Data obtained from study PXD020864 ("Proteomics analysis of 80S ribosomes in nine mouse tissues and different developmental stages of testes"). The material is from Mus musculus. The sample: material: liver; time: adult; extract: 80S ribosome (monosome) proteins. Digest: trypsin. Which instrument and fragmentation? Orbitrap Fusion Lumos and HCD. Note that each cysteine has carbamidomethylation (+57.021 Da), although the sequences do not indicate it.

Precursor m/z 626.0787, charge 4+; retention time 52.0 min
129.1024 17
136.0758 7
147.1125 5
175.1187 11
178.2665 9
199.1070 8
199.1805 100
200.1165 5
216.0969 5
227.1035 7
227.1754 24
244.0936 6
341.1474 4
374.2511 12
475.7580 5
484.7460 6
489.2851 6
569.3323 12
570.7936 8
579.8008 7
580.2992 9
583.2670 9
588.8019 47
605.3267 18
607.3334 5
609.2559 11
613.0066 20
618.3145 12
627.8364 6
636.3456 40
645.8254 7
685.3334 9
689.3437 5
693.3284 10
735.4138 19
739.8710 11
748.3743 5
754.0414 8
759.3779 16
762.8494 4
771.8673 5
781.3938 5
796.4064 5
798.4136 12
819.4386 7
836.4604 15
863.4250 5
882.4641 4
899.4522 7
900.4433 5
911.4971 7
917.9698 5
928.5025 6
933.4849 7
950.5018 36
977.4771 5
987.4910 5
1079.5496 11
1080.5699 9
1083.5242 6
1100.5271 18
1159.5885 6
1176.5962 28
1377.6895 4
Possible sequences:
  LIGDAAKNQVAMNPQNTVFDAKR, 90%
Modifications: none; Formula: C107H177N33O34S; Monoisotopic mass: 2500.2856 Da; Error: +0.0 ppm; Cleavages seen: 9 of 22; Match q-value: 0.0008; Measured neutral mass: 2500.286 Da; Order taken from the database: G3-Q9, V10-Q15, A21-K22
Assignments:
y1 175.12
a2 199.18
b2 227.18
internal GDA 244.09
y3 374.25
y8++ 475.76
y4 489.29
y10-NH3++ 579.80
y10-NH3++ isotope 580.30
y5 636.35
y6 735.41
y7-NH3 819.44
y7 836.46
b9 911.50
b18++ 933.48
y8 950.50